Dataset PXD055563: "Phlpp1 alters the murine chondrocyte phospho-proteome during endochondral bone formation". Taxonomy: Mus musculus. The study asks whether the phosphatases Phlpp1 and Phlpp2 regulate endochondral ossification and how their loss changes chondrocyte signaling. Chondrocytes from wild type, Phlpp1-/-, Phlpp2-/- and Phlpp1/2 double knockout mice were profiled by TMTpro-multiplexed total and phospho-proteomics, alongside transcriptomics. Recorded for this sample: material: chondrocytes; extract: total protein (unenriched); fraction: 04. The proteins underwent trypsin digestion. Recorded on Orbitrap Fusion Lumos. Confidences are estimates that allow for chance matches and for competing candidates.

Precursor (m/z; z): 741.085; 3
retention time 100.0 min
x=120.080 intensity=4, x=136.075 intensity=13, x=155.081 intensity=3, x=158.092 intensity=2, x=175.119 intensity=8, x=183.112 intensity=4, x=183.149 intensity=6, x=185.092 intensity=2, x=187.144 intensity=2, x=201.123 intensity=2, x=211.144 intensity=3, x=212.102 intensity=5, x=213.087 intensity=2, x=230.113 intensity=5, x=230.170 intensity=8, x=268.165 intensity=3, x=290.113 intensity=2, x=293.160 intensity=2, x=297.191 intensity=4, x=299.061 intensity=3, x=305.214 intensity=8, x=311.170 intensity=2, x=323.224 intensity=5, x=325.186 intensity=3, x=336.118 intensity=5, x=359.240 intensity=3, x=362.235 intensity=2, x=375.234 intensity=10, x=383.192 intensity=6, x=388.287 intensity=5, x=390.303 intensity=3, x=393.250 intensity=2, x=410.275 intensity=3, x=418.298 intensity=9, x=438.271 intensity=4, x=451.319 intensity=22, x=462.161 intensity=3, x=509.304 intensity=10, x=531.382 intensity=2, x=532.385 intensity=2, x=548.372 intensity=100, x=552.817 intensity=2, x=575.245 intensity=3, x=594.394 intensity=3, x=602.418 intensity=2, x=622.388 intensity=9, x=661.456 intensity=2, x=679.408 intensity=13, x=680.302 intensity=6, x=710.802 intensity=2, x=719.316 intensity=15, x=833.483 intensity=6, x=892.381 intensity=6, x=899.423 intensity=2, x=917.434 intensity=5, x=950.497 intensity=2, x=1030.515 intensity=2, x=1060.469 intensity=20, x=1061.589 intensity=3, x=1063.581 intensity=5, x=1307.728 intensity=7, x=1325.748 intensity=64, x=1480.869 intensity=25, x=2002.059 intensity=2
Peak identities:
imm Y: 136.075
int GGP: 212.102
int GPI: 268.165
b3-H2O: 290.113
cleaved tag: 305.214
int LGGP: 325.186
int YGD: 336.118
y1: 451.319
b5-H2O: 462.161
y2: 548.372
b6-H2O: 575.245
y3: 661.456
b10-H2O: 899.423
b10: 917.434
b11: 1030.515
Candidate sequences: {"GSYGDLGGPIITTQVTIPK[TMTpro]": 0.90}
Modifications: a TMTpro tag on K19 | Chemical formula: C94[13C]7H166N22[15N]2O31 | Calculated mass: 2220.2326 Da | Bond coverage: 5 of 18 | Neutral mass: 2220.233 Da